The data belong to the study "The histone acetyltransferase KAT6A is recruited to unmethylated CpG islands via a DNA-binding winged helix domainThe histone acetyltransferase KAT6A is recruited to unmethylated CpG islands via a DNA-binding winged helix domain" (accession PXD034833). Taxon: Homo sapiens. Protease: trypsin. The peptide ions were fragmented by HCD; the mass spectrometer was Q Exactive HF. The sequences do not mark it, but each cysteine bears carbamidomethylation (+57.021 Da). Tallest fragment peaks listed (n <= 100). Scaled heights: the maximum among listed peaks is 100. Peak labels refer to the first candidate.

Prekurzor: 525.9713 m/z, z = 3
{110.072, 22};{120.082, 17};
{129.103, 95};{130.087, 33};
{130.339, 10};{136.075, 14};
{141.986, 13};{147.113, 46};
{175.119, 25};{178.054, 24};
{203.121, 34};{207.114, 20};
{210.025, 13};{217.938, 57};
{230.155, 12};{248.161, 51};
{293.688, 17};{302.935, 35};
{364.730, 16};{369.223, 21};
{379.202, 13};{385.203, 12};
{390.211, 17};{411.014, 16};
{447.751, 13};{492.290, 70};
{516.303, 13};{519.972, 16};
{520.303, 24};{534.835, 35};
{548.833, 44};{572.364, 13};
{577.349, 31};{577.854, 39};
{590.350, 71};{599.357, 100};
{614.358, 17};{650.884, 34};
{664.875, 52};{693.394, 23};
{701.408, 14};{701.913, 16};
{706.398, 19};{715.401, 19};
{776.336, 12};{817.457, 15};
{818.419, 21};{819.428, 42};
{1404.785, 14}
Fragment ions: y1-H2O (129.103) | y1-NH3 (130.087) | y1 (147.113) | y2 (248.161) | y3 (379.202) | b8++ (492.290) | parent-H2O+++ (519.972) | parent-H2O+++ M+1 (520.303) | b9++ (548.833) | b10-H2O++ (590.350) | b10++ (599.357) | b11++ (664.875) | b12-H2O++ (706.398) | b12++ (715.401)
Proposed peptides: {"RRTTQIINITMTK": 0.90}
Calculated monoisotopic mass: 1574.8926 Da | Precursor mass error: -0.4 ppm | Backbone bonds with an ion: 5 of 12 | Species: Homo sapiens | Observed mass: 1574.892 Da | Order not shown by the fragments: R1-N8